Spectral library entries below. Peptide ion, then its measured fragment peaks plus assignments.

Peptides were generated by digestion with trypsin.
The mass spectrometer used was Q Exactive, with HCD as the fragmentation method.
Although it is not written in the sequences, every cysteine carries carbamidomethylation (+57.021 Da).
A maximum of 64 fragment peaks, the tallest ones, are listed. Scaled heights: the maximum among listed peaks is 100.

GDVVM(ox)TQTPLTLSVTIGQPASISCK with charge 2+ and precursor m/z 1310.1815
[762.383,100] = y7+,[947.461,31] = y9+,[394.176,30] = y3+
[468.246,25],[594.293,19] = y5+,[1771.966,18] = y17+
[1161.596,17] = y11+,[1347.696,16] = y13+,[286.140,15]
[307.144,15] = y2+,[1060.550,13] = y10+,[187.072,11]
[294.182,9] = int TPL-H2O,[312.193,9] = int TPL,[256.130,9] = int PAS
[507.259,8] = y4+,[744.369,8] = y7-H2O+,[1260.663,8] = y12+
[238.118,8] = int PAS-H2O,[873.418,7] = y8-NH3+,[357.213,7]
[385.207,7],[848.383,7] = b8+,[1873.013,7] = y18+
[247.112,7] = int VM(ox),[363.134,6],[346.180,6] = int VVM(ox)
[1460.779,6] = y14+,[694.415,6],[1010.585,6]
[1561.830,5] = y15+,[532.250,5],[215.139,5] = int LT
[830.382,5],[665.334,5] = y6+,[784.395,5]
[440.253,5] = int QTPL,[464.185,5],[369.177,5]
[566.370,5],[351.203,5],[183.150,5] = int PL-CO
[831.374,4],[323.210,4],[355.163,4]
[593.365,4],[334.109,4],[204.087,4]
[568.313,4],[383.231,4],[187.144,4] = int LT-CO
[383.155,4],[890.439,4] = y8+,[369.215,4] = int PASI
[227.103,4],[211.145,4] = int PL,[992.566,4]
[248.071,4] = int SC,[201.123,4] = int LS,[288.157,4] = int SVT
[270.146,4] = int SVT-H2O,[199.144,4] = int VV,[874.434,4]
[494.299,4]
Confidence: 99%